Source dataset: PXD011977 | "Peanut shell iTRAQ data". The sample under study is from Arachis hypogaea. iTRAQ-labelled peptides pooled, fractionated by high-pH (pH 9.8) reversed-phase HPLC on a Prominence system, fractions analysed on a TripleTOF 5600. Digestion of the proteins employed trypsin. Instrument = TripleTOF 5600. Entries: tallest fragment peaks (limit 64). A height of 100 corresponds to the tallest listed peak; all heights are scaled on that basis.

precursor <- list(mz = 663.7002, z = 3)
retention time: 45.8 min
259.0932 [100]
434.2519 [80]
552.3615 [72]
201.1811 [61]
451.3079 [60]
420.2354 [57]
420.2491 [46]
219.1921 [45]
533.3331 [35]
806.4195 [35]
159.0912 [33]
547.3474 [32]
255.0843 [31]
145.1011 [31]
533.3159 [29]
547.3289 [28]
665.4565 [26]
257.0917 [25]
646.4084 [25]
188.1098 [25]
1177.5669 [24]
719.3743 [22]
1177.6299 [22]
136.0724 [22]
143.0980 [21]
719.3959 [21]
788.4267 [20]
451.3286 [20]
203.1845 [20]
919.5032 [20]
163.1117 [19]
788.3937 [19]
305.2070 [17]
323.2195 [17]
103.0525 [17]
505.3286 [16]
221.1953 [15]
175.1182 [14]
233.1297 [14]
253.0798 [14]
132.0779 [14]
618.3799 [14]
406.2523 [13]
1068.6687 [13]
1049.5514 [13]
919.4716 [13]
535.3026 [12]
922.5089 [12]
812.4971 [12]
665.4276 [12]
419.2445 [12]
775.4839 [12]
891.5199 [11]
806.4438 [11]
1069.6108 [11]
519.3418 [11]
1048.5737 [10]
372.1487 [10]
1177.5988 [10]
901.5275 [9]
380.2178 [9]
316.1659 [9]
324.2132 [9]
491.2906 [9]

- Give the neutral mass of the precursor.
  The expression (m/z − 1.00728) × 3 evaluates to 1988.079 Da.

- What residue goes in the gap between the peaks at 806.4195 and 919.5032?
  Subtraction gives 113.0837, which matches the residue mass of leucine or isoleucine (L/I) (113.0841).

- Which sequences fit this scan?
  {"[+304.2054]-EIGDSLEEFLTK[+304.2054]": 0.99}

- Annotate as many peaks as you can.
  552.3615 (y2); 665.4565 (y3); 434.2519 (b1); 547.3474 (b2); 719.3959 (b4); 806.4195 (b5); 919.5032 (b6); 1177.5988 (b8); 788.3937 (b5-H2O); 406.2523 (a1); 519.3418 (a2)

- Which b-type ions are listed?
  b1, b2, b4, b5, b6 and b8.

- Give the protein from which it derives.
  Sedoheptulose-1,7-bisphosphatase, chloroplastic (Ahy_A07g032659, A0A445C7I8), residues 141 to 152; number of other genes with the same peptide: 1.